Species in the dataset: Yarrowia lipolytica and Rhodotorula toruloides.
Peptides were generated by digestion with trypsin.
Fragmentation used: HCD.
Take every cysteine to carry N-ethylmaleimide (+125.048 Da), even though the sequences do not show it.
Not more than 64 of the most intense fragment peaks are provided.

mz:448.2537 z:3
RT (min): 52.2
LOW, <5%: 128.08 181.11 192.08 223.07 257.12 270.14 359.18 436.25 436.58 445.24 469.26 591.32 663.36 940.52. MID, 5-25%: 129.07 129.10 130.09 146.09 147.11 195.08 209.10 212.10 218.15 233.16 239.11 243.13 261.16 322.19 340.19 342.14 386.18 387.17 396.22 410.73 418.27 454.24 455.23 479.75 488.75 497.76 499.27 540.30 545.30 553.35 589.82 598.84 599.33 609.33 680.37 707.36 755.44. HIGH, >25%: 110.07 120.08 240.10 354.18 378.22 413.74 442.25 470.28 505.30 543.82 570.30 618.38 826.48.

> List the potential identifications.
QQFIAHLSSLAK
Reliability: almost certain, 99%
Close rivals: none

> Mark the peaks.
110.07 (H immonium), 120.08 (F immonium), 129.10 (y1-H2O), 130.09 (y1-NH3), 147.11 (y1), 181.11 (int. AH-CO), 209.10 (int. AH), 218.15 (y2), 233.16 (int. FI-CO), 239.11 (b2-H2O), 240.10 (b2-NH3), 257.12 (b2), 261.16 (int. FI), 322.19 (int. IAH), 354.18 (b6-H2O^2+), 378.22 (y7^2+), 386.18 (b3-H2O), 387.17 (b3-NH3), 410.73 (b7-H2O^2+), 413.74 (y8^2+), 418.27 (y4), 442.25 (p-H2O^3+), 454.24 (b8-H2O^2+), 469.26 (int. FIAH), 470.28 (y9^2+), 497.76 (b9-H2O^2+), 499.27 (b4-H2O), 505.30 (y5), 543.82 (y10^2+), 570.30 (b5-H2O), 589.82 (b11-H2O^2+), 599.33 (y11-NH3^2+), 618.38 (y6), 707.36 (b6-H2O), 755.44 (y7), 826.48 (y8)

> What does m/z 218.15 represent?
m/z 218.15 corresponds to y2, i.e. the last 2 residues (AK), charge 1+.